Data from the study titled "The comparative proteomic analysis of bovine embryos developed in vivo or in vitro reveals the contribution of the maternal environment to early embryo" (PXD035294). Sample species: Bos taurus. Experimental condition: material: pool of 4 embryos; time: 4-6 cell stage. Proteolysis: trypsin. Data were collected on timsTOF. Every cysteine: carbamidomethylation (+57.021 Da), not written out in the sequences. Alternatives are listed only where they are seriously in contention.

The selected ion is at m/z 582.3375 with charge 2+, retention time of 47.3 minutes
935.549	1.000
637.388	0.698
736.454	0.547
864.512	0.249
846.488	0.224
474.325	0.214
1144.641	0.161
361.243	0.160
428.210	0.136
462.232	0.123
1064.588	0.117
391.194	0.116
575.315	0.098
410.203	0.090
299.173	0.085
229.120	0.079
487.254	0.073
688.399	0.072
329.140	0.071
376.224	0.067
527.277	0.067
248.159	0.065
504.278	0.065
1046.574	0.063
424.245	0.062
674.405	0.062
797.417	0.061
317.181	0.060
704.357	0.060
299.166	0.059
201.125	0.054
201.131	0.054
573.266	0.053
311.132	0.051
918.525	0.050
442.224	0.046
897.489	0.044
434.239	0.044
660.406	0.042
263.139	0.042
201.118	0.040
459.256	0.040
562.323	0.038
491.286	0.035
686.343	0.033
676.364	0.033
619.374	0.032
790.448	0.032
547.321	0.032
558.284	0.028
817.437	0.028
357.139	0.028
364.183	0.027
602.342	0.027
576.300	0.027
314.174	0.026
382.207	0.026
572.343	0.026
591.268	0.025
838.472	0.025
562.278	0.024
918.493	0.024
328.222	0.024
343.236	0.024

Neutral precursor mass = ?
The calculation (m/z − 1.00728) × 2 returns 1162.660 Da.

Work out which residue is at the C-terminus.
That is lysine (K).

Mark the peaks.
y2 at 248.16, y3 at 361.24, y4 at 474.33, y5 at 637.39, y6 at 736.45, y7 at 864.51, y8 at 935.55, y9 at 1064.59, b4 at 428.21, b5 at 527.28, y5-H2O at 619.37, y7-NH3(2+) at 424.25, y8-NH3 at 918.53, y9-H2O at 1046.57, b4-H2O at 410.20, internal VY at 263.14, internal EAQ-H2O at 311.13, internal ILT at 328.22, internal EAQ at 329.14, internal QVY at 391.19, internal AQVY at 462.23, internal YILT at 491.29, internal QVYI at 504.28

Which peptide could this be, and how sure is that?
1) VEAQVYILTK (high, 99%)

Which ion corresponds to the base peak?
The identity of the m/z 935.549 peak is y8: the last 8 residues (AQVYILTK), charge 1+.

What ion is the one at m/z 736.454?
m/z 736.454: y6, the last 6 residues (VYILTK), charge 1+.

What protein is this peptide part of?
Elongation factor Tu, mitochondrial (TUFM, P49410), residues 352 to 361.